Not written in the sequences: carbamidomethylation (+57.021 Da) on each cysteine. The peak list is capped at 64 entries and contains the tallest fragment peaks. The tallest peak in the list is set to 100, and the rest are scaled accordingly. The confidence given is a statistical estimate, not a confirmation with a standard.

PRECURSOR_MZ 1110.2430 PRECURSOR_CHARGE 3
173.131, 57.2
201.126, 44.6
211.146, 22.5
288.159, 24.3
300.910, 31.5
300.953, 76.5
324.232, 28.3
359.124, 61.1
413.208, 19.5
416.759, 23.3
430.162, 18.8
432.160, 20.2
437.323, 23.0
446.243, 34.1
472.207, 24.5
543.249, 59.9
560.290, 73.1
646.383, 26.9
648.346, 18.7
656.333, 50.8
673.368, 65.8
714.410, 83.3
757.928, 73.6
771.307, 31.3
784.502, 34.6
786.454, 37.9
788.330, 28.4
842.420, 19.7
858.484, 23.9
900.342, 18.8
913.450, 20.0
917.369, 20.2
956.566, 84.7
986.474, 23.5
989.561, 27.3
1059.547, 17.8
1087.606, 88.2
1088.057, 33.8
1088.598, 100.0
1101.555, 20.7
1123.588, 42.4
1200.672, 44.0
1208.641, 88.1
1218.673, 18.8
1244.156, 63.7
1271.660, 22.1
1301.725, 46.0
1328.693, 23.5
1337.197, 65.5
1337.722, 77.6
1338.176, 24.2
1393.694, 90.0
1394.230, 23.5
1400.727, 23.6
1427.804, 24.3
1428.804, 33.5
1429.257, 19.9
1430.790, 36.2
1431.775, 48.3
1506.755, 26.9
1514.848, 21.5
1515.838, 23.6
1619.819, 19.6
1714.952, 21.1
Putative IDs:
* DAGDIALWAGIAGGAEQIIIPEKEFDMAEVAK (0.90)
Molecular formula: C149H234N36O48S; Calculated mass: 3327.6697 Da; Mass error: +11.3 ppm; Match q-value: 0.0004; Protein: ATP-dependent 6-phosphofructokinase (pfkA, A0AAW9JY02); Taxon: Carnobacterium maltaromaticum; Measured neutral mass: 3327.707 Da
Fragment ions: 201.126 = y2-NH3, 324.232 = int(IIP), 359.124 = b4, 472.207 = b5, 543.249 = b6, 648.346 = y6, 656.333 = b7, 842.420 = b8, 913.450 = b9, 1059.547 = y19^2, 1088.057 = y20^2, 1123.588 = y21^2, 1208.641 = y23^2, 1244.156 = y24^2, 1328.693 = y25-NH3^2, 1337.197 = y25^2, 1393.694 = y12, 1429.257 = y27^2, 1506.755 = y13, 1619.819 = y14, 1714.952 = y15-H2O

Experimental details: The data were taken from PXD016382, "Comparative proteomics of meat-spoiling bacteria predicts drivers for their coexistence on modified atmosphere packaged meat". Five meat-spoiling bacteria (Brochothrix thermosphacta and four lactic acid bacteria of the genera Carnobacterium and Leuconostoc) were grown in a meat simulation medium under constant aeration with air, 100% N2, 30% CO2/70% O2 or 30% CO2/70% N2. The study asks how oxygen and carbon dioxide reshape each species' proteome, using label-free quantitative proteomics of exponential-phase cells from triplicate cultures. Sample details: material: bacterial cells; medium: meat simulation medium; time: exponential growth phase. Peptides were generated by digestion with trypsin. The fragmentation method was HCD, and the measurements were made on Q Exactive HF-X.